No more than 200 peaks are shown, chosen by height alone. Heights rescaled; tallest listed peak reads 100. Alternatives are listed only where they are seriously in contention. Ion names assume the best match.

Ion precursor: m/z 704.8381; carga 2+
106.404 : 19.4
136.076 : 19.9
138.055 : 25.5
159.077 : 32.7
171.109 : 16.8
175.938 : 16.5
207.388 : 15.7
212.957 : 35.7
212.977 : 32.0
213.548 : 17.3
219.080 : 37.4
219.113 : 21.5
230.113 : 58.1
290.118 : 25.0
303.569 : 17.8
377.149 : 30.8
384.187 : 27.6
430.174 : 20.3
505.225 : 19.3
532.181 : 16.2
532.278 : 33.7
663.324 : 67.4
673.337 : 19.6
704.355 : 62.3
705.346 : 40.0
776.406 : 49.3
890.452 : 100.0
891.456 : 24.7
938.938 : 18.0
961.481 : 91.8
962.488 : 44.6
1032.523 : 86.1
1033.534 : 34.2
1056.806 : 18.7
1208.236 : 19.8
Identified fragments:
532.278 → y5
663.324 → y6
776.406 → y7
890.452 → y8
961.481 → y9
1032.523 → y10
159.077 → b2
230.113 → b3
377.149 → b4
384.187 → b5-CH4SO
430.174 → b5-H2O
219.080 → int AM[+15.9949]
290.118 → int AAM[+15.9949]
891.456 → y8 isotope
962.488 → y9 isotope
1033.534 → y10 isotope
Candidate sequences:
1) SAAM[+15.9949]AANLMNSGVR, 99%
Theoretical neutral mass: 1407.6599 Da | Precursor mass error: +1.3 ppm | Bond coverage: 8 of 13 | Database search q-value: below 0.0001 | Protein match: 15-hydroxyprostaglandin dehydrogenase [NAD(+)] (HPGD, Q3T0C2) | Protein positions: 164-177 | Organism: Bos taurus | Neutral mass: 1407.662 Da

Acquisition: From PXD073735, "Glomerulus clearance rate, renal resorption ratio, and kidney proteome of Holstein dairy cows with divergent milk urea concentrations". The sample was sourced from Bos taurus. Sample details: strain: German Holstein; material: kidney cortex and medulla; medium: total mixed ration, 15% crude protein. The protease used was trypsin. Which instrument? Q Exactive HF.